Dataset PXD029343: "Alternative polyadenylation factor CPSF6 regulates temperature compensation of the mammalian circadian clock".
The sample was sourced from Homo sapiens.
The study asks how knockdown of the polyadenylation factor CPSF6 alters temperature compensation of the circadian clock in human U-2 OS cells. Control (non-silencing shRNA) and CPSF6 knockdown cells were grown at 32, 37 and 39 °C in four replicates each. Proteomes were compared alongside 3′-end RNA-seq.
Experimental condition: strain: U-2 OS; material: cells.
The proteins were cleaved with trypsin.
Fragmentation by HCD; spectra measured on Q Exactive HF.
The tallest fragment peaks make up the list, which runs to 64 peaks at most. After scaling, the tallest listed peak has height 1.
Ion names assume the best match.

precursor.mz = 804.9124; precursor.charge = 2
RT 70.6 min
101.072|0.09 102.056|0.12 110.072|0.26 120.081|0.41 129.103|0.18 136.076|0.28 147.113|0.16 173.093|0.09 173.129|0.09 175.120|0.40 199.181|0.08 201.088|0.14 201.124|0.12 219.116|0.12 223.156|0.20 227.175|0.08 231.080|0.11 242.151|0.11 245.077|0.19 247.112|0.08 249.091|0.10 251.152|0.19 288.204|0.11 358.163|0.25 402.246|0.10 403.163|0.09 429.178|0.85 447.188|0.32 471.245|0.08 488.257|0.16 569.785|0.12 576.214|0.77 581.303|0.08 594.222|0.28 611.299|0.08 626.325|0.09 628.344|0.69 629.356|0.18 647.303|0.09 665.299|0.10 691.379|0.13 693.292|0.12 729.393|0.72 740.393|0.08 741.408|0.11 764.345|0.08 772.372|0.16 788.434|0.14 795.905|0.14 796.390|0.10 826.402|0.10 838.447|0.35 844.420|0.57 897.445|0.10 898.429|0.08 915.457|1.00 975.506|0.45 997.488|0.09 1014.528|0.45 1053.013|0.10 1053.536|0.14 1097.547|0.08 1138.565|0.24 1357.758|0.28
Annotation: 175.120: y1 +R; 691.379: y6; 838.447: y7 +F; 975.506: y8 +H; 488.257: y8++; 1138.565: y9 +Y; 569.785: y9++; 626.325: y10++ +L; 740.393: y12++ +DI; 245.077: b2 +ED; 358.163: b3 +I; 471.245: b4 +L; 102.056: a1; 795.905: precursor-H2O++; 796.390: precursor-NH3++; 110.072: imm(H); 120.081: imm(F); 136.076: imm(Y)
Candidate: EDILYHFNLTTSR
Reliability: near certain, 99%
Calculated mass: 1607.7944 Da
Precursor mass error: +9.9 ppm
Explained intensity: 28%
Bonds covered: 8 of 12
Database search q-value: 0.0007
Source protein: Uridine phosphorylase 1 (UPP1, Q16831)
Residues: 31-43
Precursor neutral mass: 1607.810 Da